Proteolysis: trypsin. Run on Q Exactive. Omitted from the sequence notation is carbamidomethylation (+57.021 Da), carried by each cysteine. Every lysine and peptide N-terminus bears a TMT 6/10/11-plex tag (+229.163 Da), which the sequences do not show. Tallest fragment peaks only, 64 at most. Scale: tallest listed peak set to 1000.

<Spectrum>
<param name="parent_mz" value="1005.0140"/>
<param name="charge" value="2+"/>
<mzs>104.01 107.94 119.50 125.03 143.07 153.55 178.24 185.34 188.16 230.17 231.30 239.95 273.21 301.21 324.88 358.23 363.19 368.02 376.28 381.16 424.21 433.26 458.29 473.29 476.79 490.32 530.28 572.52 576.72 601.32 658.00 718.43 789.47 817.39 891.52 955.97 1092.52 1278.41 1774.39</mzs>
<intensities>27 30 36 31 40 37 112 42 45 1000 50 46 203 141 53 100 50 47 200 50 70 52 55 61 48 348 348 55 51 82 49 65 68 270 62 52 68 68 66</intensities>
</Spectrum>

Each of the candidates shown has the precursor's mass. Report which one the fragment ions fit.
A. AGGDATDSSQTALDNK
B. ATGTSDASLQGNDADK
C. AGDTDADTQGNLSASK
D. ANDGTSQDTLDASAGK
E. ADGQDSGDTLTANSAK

A, that is, AGGDATDSSQTALDNK. Matched b and y ion counts: 9 for A, 2 for B, 3 for C, 3 for D and 3 for E.

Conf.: confident, 99%
Ion assignments: 230.17 (cleaved tag), 273.21 (a1), 301.21 (b1), 358.23 (b2), 376.28 (y1), 473.29 (y2-NH3), 490.32 (y2), 530.28 (b4), 601.32 (b5), 718.43 (y4), 789.47 (y5), 817.39 (b7)